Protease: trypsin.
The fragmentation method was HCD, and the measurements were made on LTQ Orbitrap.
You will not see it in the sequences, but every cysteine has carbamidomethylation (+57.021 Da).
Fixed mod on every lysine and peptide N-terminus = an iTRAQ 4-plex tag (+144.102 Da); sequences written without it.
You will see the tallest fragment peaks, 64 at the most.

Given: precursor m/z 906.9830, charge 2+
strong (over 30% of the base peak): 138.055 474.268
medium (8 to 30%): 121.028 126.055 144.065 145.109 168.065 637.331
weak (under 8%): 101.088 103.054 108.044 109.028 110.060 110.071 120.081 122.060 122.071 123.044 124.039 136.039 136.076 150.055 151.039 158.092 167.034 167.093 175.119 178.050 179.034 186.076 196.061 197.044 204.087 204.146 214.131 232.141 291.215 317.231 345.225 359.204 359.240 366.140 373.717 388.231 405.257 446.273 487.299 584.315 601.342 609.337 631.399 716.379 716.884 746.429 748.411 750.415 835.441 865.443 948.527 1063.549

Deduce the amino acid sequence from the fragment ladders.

The precursor m/z of 906.9830 at charge 2+ translates to a neutral mass of 1811.951 Da.

Start at 19.018 (water plus a proton) and follow the y series from the C-terminus:
y1 175.119: +156.101 = R
y3 359.240: +184.121 = a mass that would fit A + L/I
y4 487.299: +128.059 = Q
y5 601.342: +114.043 = N
y6 748.411: +147.069 = F
y7 835.441: +87.030 = S
y8 948.527: +113.086 = L/I
y9 1063.549: +115.022 = D
Last y -> MH+ (whole peptide): 749.41 = a gap (residues unknown)

b series (read from the N-terminus; start 1.007, a proton):
b1 232.141: +231.134 = S with the terminal +144.10
b2 345.225: +113.084 = L/I
b3 474.268: +129.043 = E
b4 637.331: +163.063 = Y
b5 750.415: +113.084 = L/I
b6 865.443: +115.028 = D

Together the steps give SLEYLDLSFNQ<gap 184.121>R, with each open stretch written as its mass. Any L could be I.

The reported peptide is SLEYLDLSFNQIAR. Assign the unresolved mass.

184.121 Da is IA, whose residues add up to 184.121.
Its calculated mass is 1811.954 Da, and the precursor gives 1811.951.

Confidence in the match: near certain
Peak labels: b3 (474.268) | b4 (637.331) | whole tag (145.109) | b1 (232.141) | a3 (446.273) | b2 (345.225) | a4 (609.337) | immonium F (120.081) | y7 (835.441) | a1 (204.146) | b6 (865.443) | b5 (750.415) | y6 (748.411) | y5 (601.342) | y8 (948.527) | immonium Y (136.076) | y4 (487.299) | y1 (175.119) | y3 (359.240) | a2 (317.231) | y1-NH3 (158.092) | y5-NH3 (584.315) | y9 (1063.549)